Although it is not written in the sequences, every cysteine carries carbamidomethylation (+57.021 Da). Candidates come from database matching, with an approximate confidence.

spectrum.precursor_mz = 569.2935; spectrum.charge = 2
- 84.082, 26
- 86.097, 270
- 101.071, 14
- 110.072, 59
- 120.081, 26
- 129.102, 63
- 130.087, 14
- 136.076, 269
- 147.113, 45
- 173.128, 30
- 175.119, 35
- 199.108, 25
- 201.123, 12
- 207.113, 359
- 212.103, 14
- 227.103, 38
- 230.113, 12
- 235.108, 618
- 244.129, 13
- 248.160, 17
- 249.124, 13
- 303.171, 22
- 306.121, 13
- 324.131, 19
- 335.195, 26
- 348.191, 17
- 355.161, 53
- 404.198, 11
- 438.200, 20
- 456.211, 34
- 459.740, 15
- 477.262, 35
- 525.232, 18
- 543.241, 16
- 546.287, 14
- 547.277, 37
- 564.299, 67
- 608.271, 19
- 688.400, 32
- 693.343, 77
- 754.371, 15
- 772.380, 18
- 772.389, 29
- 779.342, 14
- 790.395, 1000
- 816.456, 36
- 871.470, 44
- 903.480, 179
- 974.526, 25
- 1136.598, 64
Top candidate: YALPEQTSTK
Assignment confidence: almost certain
Other contenders: -
Mods: none
Precursor mass error: +1.0 ppm
Backbone bonds with an ion: 7 of 9
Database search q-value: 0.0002
Precursor neutral mass: 1136.572 Da
Order not shown by the fragments: Y1-A2, Q6-T7
Assigned peaks: immonium K-NH3 84.082, immonium L/I 86.097, immonium Q 101.071, y1-H2O+ 129.102, y1-NH3+ 130.087, immonium Y 136.076, y1+ 147.113, int. PE-CO 199.108, a2+ 207.113, int. QT-H2O 212.103, int. PE 227.103, int. QT 230.113, b2+ 235.108, y2+ 248.160, y3+ 335.195, b3+ 348.191, int. PEQ 355.161, int. PEQT 456.211, int. PEQTS 543.241, y5-H2O+ 546.287, y5-NH3+ 547.277, y5+ 564.299, y6+ 693.343, y7-H2O+ 772.380, y7+ 790.395, y8+ 903.480

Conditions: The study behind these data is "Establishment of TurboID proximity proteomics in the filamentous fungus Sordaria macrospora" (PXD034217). The sample was prepared from Sordaria macrospora. Recorded for this sample: material: mycelium; medium: Sordaria Westergaard's medium with 50 nM biotin and 40 mg/L arginine; time: 4 days growth; treatment: biotin boost 10 µM, 30 min; extract: biotin affinity purification (Strep-Tactin). enzyme=trypsin. Run on Q Exactive HF. Fragment m/z values are singly charged equivalents where a charge could be assigned, and as recorded otherwise.